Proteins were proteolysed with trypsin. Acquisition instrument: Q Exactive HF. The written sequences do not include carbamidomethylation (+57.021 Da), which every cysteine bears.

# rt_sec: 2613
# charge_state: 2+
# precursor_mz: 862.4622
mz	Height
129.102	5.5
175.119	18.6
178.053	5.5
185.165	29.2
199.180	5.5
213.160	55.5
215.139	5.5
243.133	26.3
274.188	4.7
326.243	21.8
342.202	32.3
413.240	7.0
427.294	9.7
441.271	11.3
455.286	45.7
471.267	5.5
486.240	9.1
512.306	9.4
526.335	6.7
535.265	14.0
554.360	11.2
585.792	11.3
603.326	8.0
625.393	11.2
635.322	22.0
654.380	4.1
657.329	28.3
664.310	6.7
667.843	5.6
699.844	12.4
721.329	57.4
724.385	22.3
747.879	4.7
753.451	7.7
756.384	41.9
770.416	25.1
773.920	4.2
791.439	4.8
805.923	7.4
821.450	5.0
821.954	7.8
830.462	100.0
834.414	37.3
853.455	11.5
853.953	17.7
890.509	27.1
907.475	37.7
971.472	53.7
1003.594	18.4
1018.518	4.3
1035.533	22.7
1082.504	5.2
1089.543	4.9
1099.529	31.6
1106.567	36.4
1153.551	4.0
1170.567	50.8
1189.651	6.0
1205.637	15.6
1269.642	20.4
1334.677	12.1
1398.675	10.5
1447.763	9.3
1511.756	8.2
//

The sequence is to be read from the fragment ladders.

For the precursor at m/z 862.4622 in charge state 2+, the neutral mass is 1722.910 Da.

y-ion series, C-terminus onward, starting at 19.018 (water plus a proton):
y1 175.119: +156.101 = R
y2 274.188: +99.069 = V
y4 535.265: +261.077 = a mass that would fit C(+57.02) + T, or M(+15.99) + N
y5 664.310: +129.045 = E
y6 721.329: +57.019 = G
y7 834.414: +113.085 = L/I
y8 971.472: +137.058 = H
y9 1099.529: +128.057 = Q
y10 1170.567: +71.038 = A
y11 1269.642: +99.075 = V
y12 1398.675: +129.033 = E
y13 1511.756: +113.081 = L/I
Spacing between the final y ion and MH+: 212.16 = a mass that would fit L/I + V

b series (read from the N-terminus; start 1.007, a proton):
b2 213.160: +212.153 = a mass that would fit L/I + V
b3 326.243: +113.083 = L/I
b4 455.286: +129.043 = E
b5 554.360: +99.074 = V
b6 625.393: +71.033 = A
b7 753.451: +128.058 = Q
b8 890.509: +137.058 = H
b9 1003.594: +113.085 = L/I
b11 1189.651: +186.057 = a mass that would fit A + D, or E + G

Combined: (212.153 Da)LEVAQHLGE(261.077 Da)VR. These steps give only the mass of each gap. I and L are not distinguished.

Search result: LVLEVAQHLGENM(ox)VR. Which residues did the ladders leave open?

LV weighs 212.152, for the gap of 212.153.
NM(ox) weighs 261.078, for the gap of 261.077.
Total: 1722.909 Da calculated, 1722.910 Da from the precursor.

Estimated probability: 0.99
Fragment ions:
175.12  y1
185.17  a2
213.16  b2
215.14  int(LE-CO)
243.13  int(LE)
274.19  y2
326.24  b3
342.20  int(VLE)
413.24  int(LEVA)
427.29  a4
441.27  int(VLEV)
455.29  b4
471.27  y4-CH4SO
486.24  y8 2+
535.27  y4
554.36  b5
585.79  y10 2+
603.33  y11-CH4SO 2+
625.39  b6
635.32  y11 2+
657.33  y6-CH4SO
664.31  y5
667.84  y12-CH4SO 2+
699.84  y12 2+
721.33  y6
724.39  y13-CH4SO 2+
747.88  y13-NH3 2+
753.45  b7
756.38  y13 2+
770.42  y7-CH4SO
773.92  y14-CH4SO 2+
805.92  y14 2+
830.46  prec-CH4SO 2+
834.41  y7
853.46  prec-H2O 2+
853.95  prec-NH3 2+
890.51  b8
907.48  y8-CH4SO
971.47  y8
1003.59  b9
1035.53  y9-CH4SO
1082.50  y9-NH3
1099.53  y9
1106.57  y10-CH4SO
1153.55  y10-NH3
1170.57  y10
1189.65  b11
1205.64  y11-CH4SO
1269.64  y11
1334.68  y12-CH4SO
1398.68  y12
1447.76  y13-CH4SO
1511.76  y13